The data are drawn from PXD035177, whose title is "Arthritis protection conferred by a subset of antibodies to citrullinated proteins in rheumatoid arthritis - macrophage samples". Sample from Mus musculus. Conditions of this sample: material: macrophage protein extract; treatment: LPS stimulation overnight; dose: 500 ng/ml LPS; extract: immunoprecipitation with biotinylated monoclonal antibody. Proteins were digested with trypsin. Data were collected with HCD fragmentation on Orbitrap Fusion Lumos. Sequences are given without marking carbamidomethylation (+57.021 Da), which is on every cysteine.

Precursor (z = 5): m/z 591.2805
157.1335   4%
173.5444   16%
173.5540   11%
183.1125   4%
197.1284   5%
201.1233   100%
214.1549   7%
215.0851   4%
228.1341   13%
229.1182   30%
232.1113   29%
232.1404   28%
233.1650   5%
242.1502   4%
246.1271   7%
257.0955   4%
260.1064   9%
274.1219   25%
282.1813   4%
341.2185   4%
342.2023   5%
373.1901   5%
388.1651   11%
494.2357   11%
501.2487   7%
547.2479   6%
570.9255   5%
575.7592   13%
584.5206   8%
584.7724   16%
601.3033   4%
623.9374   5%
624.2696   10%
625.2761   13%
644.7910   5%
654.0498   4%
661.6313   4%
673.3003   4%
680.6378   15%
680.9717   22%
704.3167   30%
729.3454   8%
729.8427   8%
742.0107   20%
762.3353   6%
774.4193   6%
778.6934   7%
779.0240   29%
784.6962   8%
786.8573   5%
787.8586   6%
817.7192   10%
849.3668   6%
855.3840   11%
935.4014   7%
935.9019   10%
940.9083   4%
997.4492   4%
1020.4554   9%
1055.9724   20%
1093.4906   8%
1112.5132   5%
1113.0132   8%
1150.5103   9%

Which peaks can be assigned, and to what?
y2 at 232.1404; y4 at 494.2357; y5 at 625.2761; y6 at 762.3353; y7 at 849.3668; y9 at 1093.4906; y9++ at 547.2479; y10 at 1150.5103; y10++ at 575.7592; y13++ at 729.3454; y14++ at 786.8573; y15++ at 855.3840; y16++ at 935.4014; y16+++ at 623.9374; y17+++ at 661.6313; y18++ at 1020.4554; y18+++ at 680.6378; y19++ at 1055.9724; y19+++ at 704.3167; y20++ at 1112.5132; y20+++ at 742.0107; y21+++ at 784.6962; y22+++ at 817.7192; b2 at 229.1182; b3 at 342.2023; b5 at 601.3033; a2 at 201.1233; int(QI-CO) at 214.1549; int(VQ) at 228.1341; int(CV-CO) at 232.1113; int(QI) at 242.1502; int(LC-CO) at 246.1271; int(CV) at 260.1064; int(LC) at 274.1219; int(VQI) at 341.2185; int(LCV) at 373.1901; int(CVQ) at 388.1651; int(LCVQ) at 501.2487; y16+++ isotope at 624.2696; y18+++ isotope at 680.9717; y13++ isotope at 729.8427; y16++ isotope at 935.9019; y20++ isotope at 1113.0132

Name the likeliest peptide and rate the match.
DILCVQIAGLCHDLGHGPFSHMFDGR
Confidence: 0.99
Alternatives: none